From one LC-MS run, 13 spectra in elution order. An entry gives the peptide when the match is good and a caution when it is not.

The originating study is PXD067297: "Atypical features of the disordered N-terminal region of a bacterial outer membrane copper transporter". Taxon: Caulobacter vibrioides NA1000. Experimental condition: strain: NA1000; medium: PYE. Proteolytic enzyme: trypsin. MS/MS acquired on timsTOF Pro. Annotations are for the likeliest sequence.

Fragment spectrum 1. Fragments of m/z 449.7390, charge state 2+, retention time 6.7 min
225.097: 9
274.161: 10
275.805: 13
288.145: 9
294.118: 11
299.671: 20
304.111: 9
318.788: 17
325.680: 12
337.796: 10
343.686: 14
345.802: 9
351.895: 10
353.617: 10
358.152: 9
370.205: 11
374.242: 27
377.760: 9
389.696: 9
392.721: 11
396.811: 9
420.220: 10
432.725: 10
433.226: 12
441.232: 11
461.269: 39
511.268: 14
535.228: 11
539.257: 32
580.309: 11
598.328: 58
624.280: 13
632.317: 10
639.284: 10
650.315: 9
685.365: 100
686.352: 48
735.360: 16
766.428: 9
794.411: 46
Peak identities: 374.242 (y3 +NIK); 461.269 (y4 +S); 598.328 (y5 +H); 299.671 (y5++); 685.365 (y6 +S); 392.721 (y7++ +V); 639.284 (b6); 766.428 (y7-H2O); 441.232 (parent-NH3++); 225.097 (SH internal)
Best hit: NVSHSNIK (0.99)

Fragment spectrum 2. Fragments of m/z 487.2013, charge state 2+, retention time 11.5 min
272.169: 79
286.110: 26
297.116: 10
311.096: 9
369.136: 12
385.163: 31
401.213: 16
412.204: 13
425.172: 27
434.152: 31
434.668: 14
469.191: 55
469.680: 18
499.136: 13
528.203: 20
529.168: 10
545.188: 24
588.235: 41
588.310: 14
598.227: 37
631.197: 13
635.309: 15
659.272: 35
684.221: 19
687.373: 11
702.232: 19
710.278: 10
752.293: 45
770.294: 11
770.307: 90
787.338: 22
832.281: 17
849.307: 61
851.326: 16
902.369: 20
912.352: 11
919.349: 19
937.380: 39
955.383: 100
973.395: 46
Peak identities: none made
Best hit: none found

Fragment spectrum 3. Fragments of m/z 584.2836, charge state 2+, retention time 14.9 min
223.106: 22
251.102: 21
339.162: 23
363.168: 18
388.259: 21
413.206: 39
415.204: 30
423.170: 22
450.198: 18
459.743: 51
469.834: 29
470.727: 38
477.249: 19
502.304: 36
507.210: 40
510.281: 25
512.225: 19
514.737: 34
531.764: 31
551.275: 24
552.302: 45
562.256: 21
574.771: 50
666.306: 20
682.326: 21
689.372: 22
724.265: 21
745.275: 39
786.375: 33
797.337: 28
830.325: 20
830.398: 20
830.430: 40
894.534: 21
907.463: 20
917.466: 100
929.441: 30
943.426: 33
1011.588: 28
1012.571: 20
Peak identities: 388.259 (y3 +QLK); 502.304 (y4 +N); 917.466 (y8); 251.102 (b2 +SY); 450.198 (b4 +AQ); 415.204 (y7-NH3++); 531.764 (y9-H2O++); 223.106 (a2); 363.168 (YAQ internal)
Best hit: SYAQDTNQLK (0.45); another sequence or form (0.55)

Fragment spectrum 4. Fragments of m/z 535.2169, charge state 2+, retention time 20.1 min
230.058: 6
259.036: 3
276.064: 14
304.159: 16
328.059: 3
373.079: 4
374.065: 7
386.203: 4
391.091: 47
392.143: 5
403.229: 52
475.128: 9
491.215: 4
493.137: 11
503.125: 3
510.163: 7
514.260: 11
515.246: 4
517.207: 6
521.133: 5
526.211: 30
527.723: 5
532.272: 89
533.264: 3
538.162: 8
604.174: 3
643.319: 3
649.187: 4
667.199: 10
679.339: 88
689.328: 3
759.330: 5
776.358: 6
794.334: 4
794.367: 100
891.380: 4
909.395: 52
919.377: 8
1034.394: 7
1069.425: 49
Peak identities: 304.159 (y2 +ER); 403.229 (y3 +V); 532.272 (y4 +E); 679.339 (y5 +F); 794.367 (y6 +D); 909.395 (y7 +D); 276.064 (b2 +C(cam)D); 391.091 (b3 +D); 538.162 (b4 +F); 667.199 (b5 +E); 386.203 (y3-NH3); 514.260 (y4-H2O); 515.246 (y4-NH3); 776.358 (y6-H2O); 891.380 (y7-H2O); 373.079 (b3-H2O); 649.187 (b5-H2O); 510.163 (a4); 526.211 (parent-H2O++); 1069.425 (parent); 392.143 (DFE internal); 491.215 (DFEV internal)
Best hit: C(cam)DDFEVER (0.99)

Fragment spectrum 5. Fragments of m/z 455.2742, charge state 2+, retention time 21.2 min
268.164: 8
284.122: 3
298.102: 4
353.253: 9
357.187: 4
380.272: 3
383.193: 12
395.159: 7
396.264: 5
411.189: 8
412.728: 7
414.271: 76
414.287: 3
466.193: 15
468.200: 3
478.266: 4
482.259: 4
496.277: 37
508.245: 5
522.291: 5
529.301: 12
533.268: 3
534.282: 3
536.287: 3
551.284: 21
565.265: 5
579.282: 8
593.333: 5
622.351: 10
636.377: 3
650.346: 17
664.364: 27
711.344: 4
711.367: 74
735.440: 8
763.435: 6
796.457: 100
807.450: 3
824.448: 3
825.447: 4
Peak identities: 414.271 (y4); 529.301 (y5 +D); 796.457 (y8 +IT(-h2o)A); 496.277 (b5); 593.333 (b6 +P); 664.364 (b7 +A); 763.435 (b8 +V); 396.264 (y4-H2O); 478.266 (b5-H2O); 735.440 (a8); 268.164 (IT(-h2o)A internal); 383.193 (IT(-h2o)AD internal)
Best hit: IIT(-h2o)ADPAVK (0.85); another sequence or form (0.15)

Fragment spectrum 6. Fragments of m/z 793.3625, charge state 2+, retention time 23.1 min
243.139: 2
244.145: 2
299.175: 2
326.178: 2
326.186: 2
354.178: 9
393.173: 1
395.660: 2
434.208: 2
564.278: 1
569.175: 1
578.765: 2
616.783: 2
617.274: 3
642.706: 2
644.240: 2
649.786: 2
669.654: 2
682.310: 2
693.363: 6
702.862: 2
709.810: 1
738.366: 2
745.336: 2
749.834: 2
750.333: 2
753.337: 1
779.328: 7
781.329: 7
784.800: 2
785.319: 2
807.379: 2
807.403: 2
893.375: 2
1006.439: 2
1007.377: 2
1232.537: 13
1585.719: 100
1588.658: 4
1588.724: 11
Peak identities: 393.173 (y3 +MDK); 779.328 (y7); 893.375 (y8 +N); 1006.439 (y9 +L); 1232.537 (y11 +PE); 616.783 (y11++); 354.178 (b4); 693.363 (b7 +PEL); 807.403 (b8 +N); 434.208 (b5-NH3); 326.186 (a4); 1585.719 (parent)
Best hit: PAGQPELNPSSDMDK (0.90)

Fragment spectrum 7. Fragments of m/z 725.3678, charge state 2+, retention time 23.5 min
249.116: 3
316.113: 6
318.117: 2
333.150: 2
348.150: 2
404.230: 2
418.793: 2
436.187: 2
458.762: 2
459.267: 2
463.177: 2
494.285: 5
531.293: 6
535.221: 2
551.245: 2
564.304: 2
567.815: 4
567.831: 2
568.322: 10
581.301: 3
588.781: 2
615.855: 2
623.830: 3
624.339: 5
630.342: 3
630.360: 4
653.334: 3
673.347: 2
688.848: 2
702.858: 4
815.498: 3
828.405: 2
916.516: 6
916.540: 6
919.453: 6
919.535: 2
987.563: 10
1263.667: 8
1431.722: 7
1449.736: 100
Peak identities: 531.293 (y4); 630.360 (y5 +V); 916.516 (y7 +TK(cam)); 458.762 (y7++); 987.563 (y8 +A); 494.285 (y8++); 567.815 (y9++ +F); 1263.667 (y10 +E); 316.113 (b3 +DAE); 463.177 (b4 +F); 919.453 (b8); 588.781 (b10++ +QE); 623.830 (y10-NH3++); 1449.736 (parent); 459.267 (y7++ M+1)
Best hit: DAEFATK(cam)VQEVR (0.75); another sequence or form (0.25)

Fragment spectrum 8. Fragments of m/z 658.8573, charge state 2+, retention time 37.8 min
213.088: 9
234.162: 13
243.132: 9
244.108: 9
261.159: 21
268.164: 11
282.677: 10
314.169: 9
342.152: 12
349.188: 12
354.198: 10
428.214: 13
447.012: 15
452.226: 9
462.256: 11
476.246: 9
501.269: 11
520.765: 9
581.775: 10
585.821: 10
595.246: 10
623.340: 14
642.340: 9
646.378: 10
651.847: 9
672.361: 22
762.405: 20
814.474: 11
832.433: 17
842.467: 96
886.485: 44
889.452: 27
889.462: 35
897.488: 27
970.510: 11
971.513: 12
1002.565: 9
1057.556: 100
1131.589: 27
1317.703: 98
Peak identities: 462.256 (y4); 646.378 (y6 +IA); 832.433 (y8 +AD); 889.462 (y9 +G); 1131.589 (y11 +EL); 314.169 (b3 +ALE)
Best hit: ALELGADIAVDTK selected as M+1 (0.90)

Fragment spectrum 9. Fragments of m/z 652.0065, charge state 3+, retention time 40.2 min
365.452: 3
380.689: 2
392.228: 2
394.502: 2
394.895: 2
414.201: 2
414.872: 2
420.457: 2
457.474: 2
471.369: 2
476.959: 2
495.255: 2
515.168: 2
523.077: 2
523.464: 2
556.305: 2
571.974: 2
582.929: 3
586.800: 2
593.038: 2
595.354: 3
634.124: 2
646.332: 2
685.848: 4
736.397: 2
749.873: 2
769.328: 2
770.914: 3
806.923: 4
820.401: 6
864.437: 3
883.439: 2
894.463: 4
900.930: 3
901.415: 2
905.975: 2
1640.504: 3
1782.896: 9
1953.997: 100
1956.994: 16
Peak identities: none made
Best hit: none found

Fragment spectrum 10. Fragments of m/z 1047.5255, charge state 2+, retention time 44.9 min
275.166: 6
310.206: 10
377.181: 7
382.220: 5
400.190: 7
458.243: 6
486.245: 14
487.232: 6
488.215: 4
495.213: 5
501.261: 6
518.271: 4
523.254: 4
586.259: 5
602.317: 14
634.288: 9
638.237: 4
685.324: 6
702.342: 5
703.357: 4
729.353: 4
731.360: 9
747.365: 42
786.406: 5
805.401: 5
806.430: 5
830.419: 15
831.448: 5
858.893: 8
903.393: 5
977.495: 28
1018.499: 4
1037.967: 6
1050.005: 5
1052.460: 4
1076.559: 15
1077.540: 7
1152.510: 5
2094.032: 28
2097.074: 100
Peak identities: 275.166 (y3 +AGK); 501.261 (y5 +PE); 602.317 (y6 +T); 731.360 (y7 +E); 830.419 (y8 +V); 977.495 (y9 +F); 1076.559 (y10 +V); 377.181 (b4); 634.288 (b6 +EQ); 747.365 (b7 +L); 1018.499 (b10 +GDV); 786.406 (y15-NH3++); 488.215 (b5-H2O); 729.353 (b7-H2O); 2094.032 (parent)
Best hit: AYAAEQLGDVVFVETPEAGK (0.99)

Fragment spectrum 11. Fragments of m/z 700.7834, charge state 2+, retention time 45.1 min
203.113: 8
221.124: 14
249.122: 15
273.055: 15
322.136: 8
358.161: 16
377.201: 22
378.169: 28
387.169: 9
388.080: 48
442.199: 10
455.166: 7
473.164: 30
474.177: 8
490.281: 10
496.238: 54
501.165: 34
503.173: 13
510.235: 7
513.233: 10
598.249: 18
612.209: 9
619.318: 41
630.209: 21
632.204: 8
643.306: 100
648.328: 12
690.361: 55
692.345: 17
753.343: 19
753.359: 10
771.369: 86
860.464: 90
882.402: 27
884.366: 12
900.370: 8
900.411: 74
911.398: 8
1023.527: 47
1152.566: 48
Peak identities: 496.238 (y4); 643.306 (y5 +F); 771.369 (y6 +Q); 900.411 (y7 +E); 273.055 (b2 +C(pyrocam)E); 388.080 (b3 +D); 501.165 (b4 +L); 630.209 (b5 +E); 753.359 (y6-H2O); 882.402 (y7-H2O); 442.199 (y7-NH3++); 358.161 (EDL internal)
Best hit: C(pyrocam)EDLEQFDFSK (0.75); another sequence or form (0.25)

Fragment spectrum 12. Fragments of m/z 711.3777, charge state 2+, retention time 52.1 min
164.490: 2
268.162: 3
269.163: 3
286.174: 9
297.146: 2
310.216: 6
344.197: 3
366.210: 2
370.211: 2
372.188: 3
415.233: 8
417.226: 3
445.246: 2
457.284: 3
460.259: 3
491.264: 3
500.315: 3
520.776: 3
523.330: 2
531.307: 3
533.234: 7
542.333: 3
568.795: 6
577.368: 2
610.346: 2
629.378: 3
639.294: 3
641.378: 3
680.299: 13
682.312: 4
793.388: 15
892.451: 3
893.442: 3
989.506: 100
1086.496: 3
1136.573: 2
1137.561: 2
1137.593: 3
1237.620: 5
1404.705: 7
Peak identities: 533.234 (y5); 680.299 (y6 +F); 793.388 (y7 +I); 892.451 (y8 +V); 989.506 (y9 +P); 1136.573 (y10 +F); 568.795 (y10++); 1237.620 (y11 +T); 286.174 (b3 +ALT); 268.162 (b3-H2O); 415.233 (b4-H2O); 344.197 (FPV internal); 445.246 (TFPV internal); 457.284 (FPVI internal)
Best hit: ALTFPVIFAGDDR (0.99)

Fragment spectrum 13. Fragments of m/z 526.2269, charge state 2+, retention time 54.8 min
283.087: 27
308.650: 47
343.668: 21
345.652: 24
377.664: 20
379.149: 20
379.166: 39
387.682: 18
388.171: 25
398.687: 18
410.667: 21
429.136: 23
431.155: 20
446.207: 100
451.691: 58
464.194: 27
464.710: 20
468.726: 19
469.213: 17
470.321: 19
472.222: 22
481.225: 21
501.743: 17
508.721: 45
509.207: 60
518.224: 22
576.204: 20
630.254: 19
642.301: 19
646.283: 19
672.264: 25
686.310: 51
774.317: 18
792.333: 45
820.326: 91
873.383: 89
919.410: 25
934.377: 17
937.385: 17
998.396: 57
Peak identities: 429.136 (b3 +E(al)FQ); 576.204 (b4 +F); 820.326 (b6 +PF); 919.410 (b7 +V); 792.333 (a6)
Best hit: EFQFPFVN with an aluminium ion in place of three protons (+23.958 Da) (unlocalised) (0.35); another sequence or form (0.65)